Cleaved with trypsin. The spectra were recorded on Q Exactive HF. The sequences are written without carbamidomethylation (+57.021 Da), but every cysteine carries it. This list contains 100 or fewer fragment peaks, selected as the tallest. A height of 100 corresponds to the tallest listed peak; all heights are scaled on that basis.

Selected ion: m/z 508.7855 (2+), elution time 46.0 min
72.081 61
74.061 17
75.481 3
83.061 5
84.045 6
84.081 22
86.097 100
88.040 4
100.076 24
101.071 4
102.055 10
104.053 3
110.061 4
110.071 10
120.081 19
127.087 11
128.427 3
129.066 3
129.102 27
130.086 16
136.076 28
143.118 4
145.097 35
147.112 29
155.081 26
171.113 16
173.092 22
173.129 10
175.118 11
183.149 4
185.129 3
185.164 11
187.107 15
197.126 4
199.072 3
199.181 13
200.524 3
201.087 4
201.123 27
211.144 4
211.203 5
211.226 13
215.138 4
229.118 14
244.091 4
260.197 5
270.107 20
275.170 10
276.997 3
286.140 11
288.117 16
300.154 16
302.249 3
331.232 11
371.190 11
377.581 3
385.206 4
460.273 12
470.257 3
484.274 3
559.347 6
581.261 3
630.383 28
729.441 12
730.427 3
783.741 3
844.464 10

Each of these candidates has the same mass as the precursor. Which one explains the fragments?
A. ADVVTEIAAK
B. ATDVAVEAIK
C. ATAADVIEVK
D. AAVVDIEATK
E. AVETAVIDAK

Choose B, ATDVAVEAIK. b and y ions matched in the spectrum: 3 for A, 10 for B, 3 for C, 1 for D and 3 for E.

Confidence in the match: 0.99
Peak identities:
* 72.081 = Imm-V
* 74.061 = Imm-T
* 84.045 = Imm-E-H2O
* 84.081 = Imm-K-NH3
* 86.097 = Imm-L/I
* 88.040 = Imm-D
* 102.055 = Imm-E
* 129.102 = y1-H2O
* 130.086 = y1-NH3
* 143.118 = internal-VA-CO
* 145.097 = a2
* 147.112 = y1
* 155.081 = b2-H2O
* 171.113 = internal-VA
* 173.092 = b2
* 185.129 = internal-AI
* 201.087 = internal-EA
* 201.123 = internal-VE-CO
* 229.118 = internal-VE
* 260.197 = y2
* 270.107 = b3-H2O
* 286.140 = internal-DVA
* 288.117 = b3
* 300.154 = internal-AVE
* 331.232 = y3
* 371.190 = internal-AVEA
* 385.206 = internal-DVAV
* 460.273 = y4
* 559.347 = y5
* 630.383 = y6
* 729.441 = y7
* 844.464 = y8